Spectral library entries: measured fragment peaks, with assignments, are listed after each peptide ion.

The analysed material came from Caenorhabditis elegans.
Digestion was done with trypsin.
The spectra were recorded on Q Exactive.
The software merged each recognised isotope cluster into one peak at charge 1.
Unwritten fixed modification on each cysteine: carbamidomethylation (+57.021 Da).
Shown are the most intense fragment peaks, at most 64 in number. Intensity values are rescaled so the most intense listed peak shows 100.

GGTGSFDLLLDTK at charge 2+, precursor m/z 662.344
'140.045' '50'
'152.056' '100'
'178.415' '6'
'196.131' '8'
'213.716' '6'
'248.161' '26' y2
'255.109' '7' b4-H2O
'363.189' '12' y3
'469.099' '7'
'476.268' '22' y4
'589.351' '7' y5
'712.060' '7'
'817.483' '8' y7
'964.530' '16' y8
'992.472' '9'
'1051.549' '43' y9
'1108.577' '8' y10
Confidence: 99%

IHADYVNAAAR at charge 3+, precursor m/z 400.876
'143.081' '4'
'147.113' '13'
'155.081' '9'
'158.092' '13' y1-NH3
'159.113' '6'
'166.061' '5'
'173.092' '6'
'175.119' '42' y1
'181.061' '8'
'185.165' '77'
'186.087' '4'
'186.124' '5'
'199.072' '4'
'201.123' '4'
'209.104' '6'
'213.160' '26'
'214.118' '5' AAA internal
'217.081' '17'
'228.134' '9'
'229.130' '13' y2-NH3
'234.124' '9'
'234.614' '8'
'245.076' '7'
'246.129' '7'
'246.156' '27' y2
'251.150' '26' b2
'286.645' '6'
'287.153' '10'
'300.167' '4' y3-NH3
'306.159' '4'
'317.193' '31' y3
'322.187' '7' b3
'324.131' '8' HAD internal
'342.177' '12'
'360.224' '15'
'371.201' '5' y4-NH3
'383.212' '4'
'388.230' '36' y4
'437.214' '30' b4
'441.246' '6'
'446.271' '5'
'459.198' '4'
'469.228' '5' b9-H2O^2
'470.271' '4'
'471.260' '9'
'485.245' '48' y5-NH3
'487.195' '12' HADY internal
'488.282' '19'
'502.273' '66' y5
'511.272' '5'
'513.240' '5'
'556.255' '26'
'572.282' '27' a5
'574.325' '5'
'587.351' '100'
'600.277' '53' b5
'615.357' '5'
'645.370' '8'
'655.293' '12'
'699.346' '6' b6
'700.437' '37'
'702.388' '32'
'773.411' '8'
'799.439' '31'
Confidence: 99%

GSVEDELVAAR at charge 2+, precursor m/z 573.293
'147.112' '9'
'148.076' '5'
'158.774' '6'
'159.063' '7'
'159.092' '66'
'175.119' '10' y1
'201.125' '6'
'226.119' '48' b3-H2O
'242.148' '6' VAA internal
'245.076' '7' ED internal
'246.156' '6' y2
'248.662' '6'
'248.751' '6'
'254.789' '6'
'316.448' '5'
'317.193' '32' y3
'324.803' '7'
'416.260' '24' y4
'441.493' '6'
'452.225' '6'
'529.348' '17' y5
'586.277' '7'
'636.844' '6'
'658.389' '39' y6
'670.315' '10'
'688.799' '7'
'738.338' '44'
'773.416' '100' y7
'798.362' '7'
'902.458' '90' y8
'903.448' '11'
'993.869' '7'
Confidence: 99%

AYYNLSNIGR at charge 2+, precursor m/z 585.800
'144.179' '3'
'147.112' '3'
'147.643' '2'
'152.057' '39'
'158.092' '5' y1-NH3
'159.125' '4'
'173.129' '8' LS-CO internal
'175.119' '41' y1
'196.144' '32'
'197.128' '40'
'201.123' '4' LS internal
'202.082' '3' SN internal
'203.064' '4'
'207.112' '96' a2
'210.092' '3'
'214.154' '35'
'224.138' '8'
'225.122' '6'
'231.061' '4'
'232.140' '12' y2
'235.107' '38' b2
'250.118' '4' YN-CO internal
'274.187' '12'
'278.113' '23' YN internal
'299.139' '12'
'324.609' '3'
'339.167' '3'
'341.220' '3'
'345.227' '3' y3
'387.271' '20'
'454.190' '6'
'455.179' '4'
'459.266' '18' y4
'477.230' '4'
'500.356' '32'
'502.000' '3'
'515.291' '4'
'517.234' '4'
'546.299' '80' y5
'566.778' '3'
'571.393' '34'
'577.831' '3'
'631.291' '8'
'654.273' '9'
'659.381' '41' y6
'682.426' '4'
'699.449' '26'
'756.404' '6' y7-NH3
'773.425' '89' y7
'784.411' '4'
'814.471' '6'
'919.465' '6' y8-NH3
'929.504' '78'
'936.488' '100' y8
'994.229' '4'
'1152.636' '71'
Confidence: 99%